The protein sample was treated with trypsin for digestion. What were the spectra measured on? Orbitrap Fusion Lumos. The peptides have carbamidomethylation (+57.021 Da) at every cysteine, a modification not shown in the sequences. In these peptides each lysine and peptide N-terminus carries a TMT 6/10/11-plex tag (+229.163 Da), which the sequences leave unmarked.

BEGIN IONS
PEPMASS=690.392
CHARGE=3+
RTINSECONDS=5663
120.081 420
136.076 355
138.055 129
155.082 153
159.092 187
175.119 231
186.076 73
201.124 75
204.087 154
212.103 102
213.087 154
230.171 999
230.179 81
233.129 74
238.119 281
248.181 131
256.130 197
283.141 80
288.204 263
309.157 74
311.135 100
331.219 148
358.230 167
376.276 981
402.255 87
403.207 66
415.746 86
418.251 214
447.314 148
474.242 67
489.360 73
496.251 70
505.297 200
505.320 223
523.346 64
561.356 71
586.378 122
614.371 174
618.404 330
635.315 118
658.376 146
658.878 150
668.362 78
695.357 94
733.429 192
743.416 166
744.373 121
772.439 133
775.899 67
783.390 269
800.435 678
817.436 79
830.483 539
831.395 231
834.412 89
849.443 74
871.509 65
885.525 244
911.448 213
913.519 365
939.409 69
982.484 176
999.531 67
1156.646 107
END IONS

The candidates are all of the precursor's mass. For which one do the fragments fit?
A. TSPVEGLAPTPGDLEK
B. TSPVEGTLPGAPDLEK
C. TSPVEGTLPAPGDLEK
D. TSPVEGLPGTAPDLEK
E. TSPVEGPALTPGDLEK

Candidate D. Matched b and y ions stand at 11 for A, 11 for B, 9 for C, 13 for D and 9 for E.

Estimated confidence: secure, 99%
Peak labels:
whole tag	230.17
internal PGT-H2O	238.12
internal PGT	256.13
b1	331.22
y1	376.28
y5^2+	415.75
b2	418.25
y2	505.32
a4	586.38
b4	614.37
y3	618.40
y4	733.43
b5	743.42
a6	772.44
b6	800.44
y5	830.48
a7	885.53
b7	913.52
y9	1156.65